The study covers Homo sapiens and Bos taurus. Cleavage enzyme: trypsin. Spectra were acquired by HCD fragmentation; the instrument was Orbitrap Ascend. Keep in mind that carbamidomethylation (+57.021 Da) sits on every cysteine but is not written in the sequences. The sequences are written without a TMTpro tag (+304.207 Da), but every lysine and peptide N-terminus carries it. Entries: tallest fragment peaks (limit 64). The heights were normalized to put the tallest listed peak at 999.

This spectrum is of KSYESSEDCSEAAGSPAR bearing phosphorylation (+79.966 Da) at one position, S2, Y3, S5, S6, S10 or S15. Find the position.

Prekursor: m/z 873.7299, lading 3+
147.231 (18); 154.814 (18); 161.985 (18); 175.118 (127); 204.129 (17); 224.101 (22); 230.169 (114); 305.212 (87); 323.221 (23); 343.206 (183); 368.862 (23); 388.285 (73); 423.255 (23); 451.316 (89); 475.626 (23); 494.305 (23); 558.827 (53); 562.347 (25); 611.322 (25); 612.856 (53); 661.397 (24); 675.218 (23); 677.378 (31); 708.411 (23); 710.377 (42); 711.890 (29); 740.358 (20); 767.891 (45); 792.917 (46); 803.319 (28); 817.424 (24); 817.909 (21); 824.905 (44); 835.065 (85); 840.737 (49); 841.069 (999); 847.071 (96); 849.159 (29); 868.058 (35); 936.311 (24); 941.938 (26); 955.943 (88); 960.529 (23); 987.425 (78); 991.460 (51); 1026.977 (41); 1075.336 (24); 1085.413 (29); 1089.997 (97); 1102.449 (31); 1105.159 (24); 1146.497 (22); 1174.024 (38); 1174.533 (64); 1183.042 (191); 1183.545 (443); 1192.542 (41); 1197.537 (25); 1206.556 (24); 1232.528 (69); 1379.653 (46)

Modified at S15: KSYESSEDCSEAAGS[+79.9663]PAR. A fit to b11^2 at 955.943, b12^2 at 991.460 and b13^2 at 1026.977 is obtained with S15 and not with S10. The fragment evidence, b8^2 at 767.891, b11^2 at 955.943 and b12^2 at 991.460, agrees with S15 but not with S6. The fragment evidence, b8^2 at 767.891, b11^2 at 955.943 and b12^2 at 991.460, agrees with S15 but not with S5.

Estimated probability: 0.99
Annotated peaks:
841.069: p-H3PO4^3
343.206: y3
175.118: y1
1089.997: b15-H3PO4^2
955.943: b11^2
305.212: whole tag
987.425: y10-H3PO4
558.827: b4^2
991.460: b12^2
767.891: b8^2
710.377: b7^2
1026.977: b13^2
868.058: p-NH3^3
1102.449: y11-H3PO4
611.322: y7-H3PO4
494.305: b3^2
740.358: y8-H3PO4